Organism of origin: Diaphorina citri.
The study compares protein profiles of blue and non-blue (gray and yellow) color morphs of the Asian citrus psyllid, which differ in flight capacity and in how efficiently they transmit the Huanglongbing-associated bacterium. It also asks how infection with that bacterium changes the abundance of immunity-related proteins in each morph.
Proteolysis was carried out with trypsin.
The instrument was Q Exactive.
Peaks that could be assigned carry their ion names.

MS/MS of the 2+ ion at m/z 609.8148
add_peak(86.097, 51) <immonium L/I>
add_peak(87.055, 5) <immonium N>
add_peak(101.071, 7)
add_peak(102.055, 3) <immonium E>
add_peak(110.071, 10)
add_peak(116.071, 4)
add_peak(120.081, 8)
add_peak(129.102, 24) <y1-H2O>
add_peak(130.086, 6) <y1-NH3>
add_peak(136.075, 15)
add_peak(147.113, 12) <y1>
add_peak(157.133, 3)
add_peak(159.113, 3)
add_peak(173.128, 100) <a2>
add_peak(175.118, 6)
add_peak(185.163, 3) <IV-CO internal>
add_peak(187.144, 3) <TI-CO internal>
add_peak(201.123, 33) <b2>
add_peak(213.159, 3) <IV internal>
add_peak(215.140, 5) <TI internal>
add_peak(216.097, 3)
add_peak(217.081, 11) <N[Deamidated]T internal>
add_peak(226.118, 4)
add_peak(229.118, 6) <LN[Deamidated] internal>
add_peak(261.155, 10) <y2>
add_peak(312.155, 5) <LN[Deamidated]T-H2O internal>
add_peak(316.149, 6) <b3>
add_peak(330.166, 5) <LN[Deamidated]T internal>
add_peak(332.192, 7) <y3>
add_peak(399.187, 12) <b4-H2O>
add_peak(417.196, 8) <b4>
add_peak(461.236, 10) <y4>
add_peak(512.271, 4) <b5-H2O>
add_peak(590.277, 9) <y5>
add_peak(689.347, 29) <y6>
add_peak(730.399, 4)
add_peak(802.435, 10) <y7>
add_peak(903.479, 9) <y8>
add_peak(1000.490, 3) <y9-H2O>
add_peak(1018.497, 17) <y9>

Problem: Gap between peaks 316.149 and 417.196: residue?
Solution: The peaks are 101.047 apart, matching threonine (T) with residue mass 101.048.

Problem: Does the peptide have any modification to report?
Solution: Yes, the peptide bears deamidation on N3.

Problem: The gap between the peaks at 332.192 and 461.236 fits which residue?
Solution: Measured gap 129.044 versus residue mass 129.043: a match to glutamate (E).

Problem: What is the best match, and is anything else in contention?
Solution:
- SLN[Deamidated]TIVEEANK | almost certain, 99%

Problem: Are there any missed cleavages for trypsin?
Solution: None present.